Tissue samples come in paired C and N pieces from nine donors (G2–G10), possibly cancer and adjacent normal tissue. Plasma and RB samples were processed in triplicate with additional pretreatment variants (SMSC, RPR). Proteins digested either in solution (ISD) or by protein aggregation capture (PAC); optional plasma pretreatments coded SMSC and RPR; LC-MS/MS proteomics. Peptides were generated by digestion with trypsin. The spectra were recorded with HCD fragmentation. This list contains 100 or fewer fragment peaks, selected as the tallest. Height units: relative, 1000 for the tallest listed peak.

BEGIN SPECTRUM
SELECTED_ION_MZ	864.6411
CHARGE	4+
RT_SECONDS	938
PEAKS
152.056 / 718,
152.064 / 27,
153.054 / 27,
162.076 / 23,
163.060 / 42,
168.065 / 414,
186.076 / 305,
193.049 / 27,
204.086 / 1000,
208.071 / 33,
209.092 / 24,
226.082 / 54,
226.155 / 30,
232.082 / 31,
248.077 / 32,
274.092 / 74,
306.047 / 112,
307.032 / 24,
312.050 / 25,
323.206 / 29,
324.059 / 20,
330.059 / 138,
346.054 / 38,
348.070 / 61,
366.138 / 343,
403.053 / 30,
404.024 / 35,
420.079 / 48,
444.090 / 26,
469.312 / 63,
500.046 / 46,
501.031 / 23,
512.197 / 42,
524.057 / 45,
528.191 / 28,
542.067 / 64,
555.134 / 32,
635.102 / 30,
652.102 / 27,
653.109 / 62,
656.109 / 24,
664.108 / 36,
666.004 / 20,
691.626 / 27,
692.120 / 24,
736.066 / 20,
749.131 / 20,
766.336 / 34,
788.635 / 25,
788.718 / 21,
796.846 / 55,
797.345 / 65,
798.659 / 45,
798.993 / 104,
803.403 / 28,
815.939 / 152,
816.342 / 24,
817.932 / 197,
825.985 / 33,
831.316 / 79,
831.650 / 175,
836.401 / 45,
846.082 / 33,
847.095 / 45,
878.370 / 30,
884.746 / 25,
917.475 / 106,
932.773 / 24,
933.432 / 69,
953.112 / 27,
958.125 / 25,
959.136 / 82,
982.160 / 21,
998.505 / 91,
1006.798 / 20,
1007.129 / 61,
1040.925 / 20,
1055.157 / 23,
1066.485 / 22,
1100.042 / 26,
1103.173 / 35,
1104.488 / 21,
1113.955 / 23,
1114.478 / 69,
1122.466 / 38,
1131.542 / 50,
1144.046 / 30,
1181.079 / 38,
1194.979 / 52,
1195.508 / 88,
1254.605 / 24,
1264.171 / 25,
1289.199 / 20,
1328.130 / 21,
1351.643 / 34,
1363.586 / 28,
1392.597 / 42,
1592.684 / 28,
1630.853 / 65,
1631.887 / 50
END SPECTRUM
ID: no confident match